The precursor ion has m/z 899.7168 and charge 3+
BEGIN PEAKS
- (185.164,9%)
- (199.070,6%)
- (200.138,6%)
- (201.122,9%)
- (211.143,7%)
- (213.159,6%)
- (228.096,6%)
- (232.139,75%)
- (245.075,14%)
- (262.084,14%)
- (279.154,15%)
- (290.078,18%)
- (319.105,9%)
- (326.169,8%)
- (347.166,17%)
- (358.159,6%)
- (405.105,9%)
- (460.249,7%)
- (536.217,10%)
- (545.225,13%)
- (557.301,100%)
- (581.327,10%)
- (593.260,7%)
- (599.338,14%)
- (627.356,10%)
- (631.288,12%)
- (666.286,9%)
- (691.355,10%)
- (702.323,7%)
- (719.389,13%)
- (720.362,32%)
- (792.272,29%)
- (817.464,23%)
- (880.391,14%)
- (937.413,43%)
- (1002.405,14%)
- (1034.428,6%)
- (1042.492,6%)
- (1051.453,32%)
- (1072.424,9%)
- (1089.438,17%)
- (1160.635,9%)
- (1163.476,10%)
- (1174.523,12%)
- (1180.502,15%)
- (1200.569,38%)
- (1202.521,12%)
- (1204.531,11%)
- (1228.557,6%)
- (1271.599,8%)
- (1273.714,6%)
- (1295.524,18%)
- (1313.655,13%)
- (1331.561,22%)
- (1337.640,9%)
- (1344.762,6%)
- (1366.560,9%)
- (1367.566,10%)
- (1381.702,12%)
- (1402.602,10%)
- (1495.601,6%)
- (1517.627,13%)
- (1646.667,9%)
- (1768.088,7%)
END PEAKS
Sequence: C[+57.0215]EDC[+57.0215]ARPLSIEADENGC[+57.0215]YPLDGR (99%)
Mods: carbamidomethylation on C1, carbamidomethylation on C4 and carbamidomethylation on C17; Formula: C108H169N33O42S3; Mass error: +0.8 ppm; Share of listed intensity explained: 70%; Taxon: Sparus aurata
Peak assignments:
  232.14 y2
  347.17 y3
  460.25 y4
  557.30 y5
  279.15 y5++
  720.36 y6
  880.39 y7
  937.41 y8
  1051.45 y9
  1180.50 y10
  1295.52 y11
  1366.56 y12
  1495.60 y13
  1204.53 y21++
  290.08 b2
  405.11 b3
  792.27 b6
  1002.41 b8
  1089.44 b9
  545.23 b9++
  1202.52 b10
  1331.56 b11
  666.29 b11++
  1402.60 b12
  1517.63 b13
  1646.67 b14
  1034.43 y9-NH3
  1163.48 y10-NH3
  536.22 b9-H2O++
  262.08 a2
  1174.52 a10
  201.12 int. LS
  211.14 int. PL
  245.08 int. ED
  326.17 int. PLD
  1367.57 y12 isotope

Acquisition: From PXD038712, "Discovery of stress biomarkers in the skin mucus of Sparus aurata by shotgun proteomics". Biological source: Sparus aurata. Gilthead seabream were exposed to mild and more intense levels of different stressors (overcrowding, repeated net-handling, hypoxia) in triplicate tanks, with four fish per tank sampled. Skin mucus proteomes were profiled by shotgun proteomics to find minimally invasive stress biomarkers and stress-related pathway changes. Recorded for this sample: material: skin mucus; treatment: hypoxia. The proteins underwent trypsin digestion. Spectrometer: Q Exactive.